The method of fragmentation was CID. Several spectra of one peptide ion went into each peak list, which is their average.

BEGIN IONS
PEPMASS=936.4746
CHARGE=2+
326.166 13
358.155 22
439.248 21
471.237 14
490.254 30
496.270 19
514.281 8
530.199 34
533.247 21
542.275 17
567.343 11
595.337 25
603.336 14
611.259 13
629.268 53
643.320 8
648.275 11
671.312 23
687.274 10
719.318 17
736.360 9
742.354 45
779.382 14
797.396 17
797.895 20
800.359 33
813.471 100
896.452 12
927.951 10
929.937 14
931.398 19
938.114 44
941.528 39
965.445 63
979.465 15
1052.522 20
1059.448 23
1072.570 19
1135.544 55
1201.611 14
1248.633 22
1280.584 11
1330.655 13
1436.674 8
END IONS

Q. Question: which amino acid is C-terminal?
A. It is arginine (R).

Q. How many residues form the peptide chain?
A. Residues: 16.

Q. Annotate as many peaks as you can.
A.
813.471: y7
941.528: y8
800.359: b7
490.254: y4
671.312: b6
1059.448: b9
358.155: b3
1072.570: y9
931.398: b8
542.275: b5
471.237: b4
1201.611: y10
603.336: y5
1330.655: y11
927.951: precursor-17^2
514.281: a5
643.320: a6

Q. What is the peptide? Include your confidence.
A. IEDLAEEMQPLLSEVR, almost certain

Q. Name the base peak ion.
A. The peak at m/z 813.471 is the ion y7, which here means the last 7 residues (PLLSEVR), charge 1+.

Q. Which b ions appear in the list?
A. b3, b4, b5, b6, b7, b8 and b9.

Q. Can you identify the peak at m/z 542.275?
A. The peak at m/z 542.275 comes from b5, that is, the first 5 residues (IEDLA), charge 1+.

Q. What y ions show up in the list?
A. y4, y5, y7, y8, y9, y10 and y11.